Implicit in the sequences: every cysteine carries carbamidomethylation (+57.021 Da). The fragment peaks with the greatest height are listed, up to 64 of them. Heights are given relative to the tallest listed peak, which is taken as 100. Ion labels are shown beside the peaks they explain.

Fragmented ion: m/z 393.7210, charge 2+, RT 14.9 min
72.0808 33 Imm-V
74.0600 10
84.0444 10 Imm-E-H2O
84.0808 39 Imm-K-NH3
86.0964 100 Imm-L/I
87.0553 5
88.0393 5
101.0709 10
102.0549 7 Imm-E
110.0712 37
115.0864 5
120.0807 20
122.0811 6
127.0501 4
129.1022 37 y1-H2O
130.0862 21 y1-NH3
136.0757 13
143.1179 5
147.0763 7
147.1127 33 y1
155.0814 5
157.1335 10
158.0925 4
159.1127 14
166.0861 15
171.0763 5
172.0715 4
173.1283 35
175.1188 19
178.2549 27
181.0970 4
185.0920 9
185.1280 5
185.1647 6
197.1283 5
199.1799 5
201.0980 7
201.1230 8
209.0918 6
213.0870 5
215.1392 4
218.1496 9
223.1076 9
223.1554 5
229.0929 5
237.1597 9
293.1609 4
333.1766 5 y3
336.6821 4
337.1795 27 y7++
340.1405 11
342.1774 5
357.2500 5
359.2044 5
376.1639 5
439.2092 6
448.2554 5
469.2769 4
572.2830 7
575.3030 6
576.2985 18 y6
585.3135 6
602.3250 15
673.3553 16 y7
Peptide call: LPGSVGEK
Est. probability: 95%
Modifications: none
Molecular formula: C34H59N9O12
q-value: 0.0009
Precursor neutral mass: 785.427 Da
Residues whose order the peaks leave open: G3-V5, G6-E7

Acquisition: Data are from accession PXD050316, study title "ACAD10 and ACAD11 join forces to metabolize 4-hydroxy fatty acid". The origin of the sample is Homo sapiens. Sample details: material: cell lysate affinity pull-down; extract: anti-HA pull-down. Protease used: trypsin. Note that the data were acquired on Orbitrap Fusion Lumos with HCD fragmentation.